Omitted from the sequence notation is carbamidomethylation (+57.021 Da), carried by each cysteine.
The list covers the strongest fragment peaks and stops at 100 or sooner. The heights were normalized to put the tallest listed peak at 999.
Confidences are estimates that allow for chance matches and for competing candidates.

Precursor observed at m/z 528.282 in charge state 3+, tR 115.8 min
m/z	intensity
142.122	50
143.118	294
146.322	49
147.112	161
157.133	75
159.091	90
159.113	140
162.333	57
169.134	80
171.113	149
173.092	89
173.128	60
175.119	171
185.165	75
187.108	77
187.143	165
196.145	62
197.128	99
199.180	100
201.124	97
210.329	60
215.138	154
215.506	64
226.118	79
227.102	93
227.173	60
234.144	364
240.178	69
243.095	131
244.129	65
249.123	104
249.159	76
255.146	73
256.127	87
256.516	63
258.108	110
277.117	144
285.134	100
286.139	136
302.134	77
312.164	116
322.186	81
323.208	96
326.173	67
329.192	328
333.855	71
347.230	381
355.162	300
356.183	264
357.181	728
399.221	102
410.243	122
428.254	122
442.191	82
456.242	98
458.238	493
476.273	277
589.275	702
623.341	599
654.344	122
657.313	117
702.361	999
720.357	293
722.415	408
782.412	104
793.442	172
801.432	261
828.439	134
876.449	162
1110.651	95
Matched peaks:
175.119	y1 +R
329.192	y3 +GP
458.238	y4 +E
589.275	y5 +M
702.361	y6 +L
801.432	y7 +V
428.254	b4
654.344	b6 +PE
782.412	b7 +Q
255.146	y2-NH3
312.164	y3-NH3
286.139	y5-H2O^2+
456.242	y8-H2O^2+
323.208	b3-H2O
410.243	b4-H2O
355.162	internal-PEQ
442.191	internal-SPEQ
Proposed peptide: QIVSPEQVLMEGPR (confidence 99%)
Elemental formula: C68H115N19O22S
Share of listed intensity explained: 36%
Bonds covered: 8 of 13
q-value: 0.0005
Source protein: Organic solvent tolerance-like N-terminal domain-containing protein (Bd0840, Q6MPL1)
Protein positions: 165-178
Taxon: Bdellovibrio bacteriovorus
Neutral mass: 1581.824 Da
Looks chimeric with: ITSSVATEAVFELSK, charge 3, m/z 527.95; its peaks: y1 147.112, b2 215.138, y2 234.144, y3 347.230, y4 476.273, y5 623.341, y7 793.442

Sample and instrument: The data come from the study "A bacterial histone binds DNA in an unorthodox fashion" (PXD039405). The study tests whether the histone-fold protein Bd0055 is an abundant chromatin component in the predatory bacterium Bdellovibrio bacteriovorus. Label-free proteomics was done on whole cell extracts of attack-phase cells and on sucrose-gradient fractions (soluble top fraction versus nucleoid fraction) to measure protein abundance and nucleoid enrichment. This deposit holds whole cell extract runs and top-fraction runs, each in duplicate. Sample conditions: organism: Bdellovibrio bacteriovorus; material: cells; extract: whole cell extract; method: Q Exactive, HCD, 120 min gradient. Digestion was done with trypsin. Tandem mass spectra were obtained by HCD.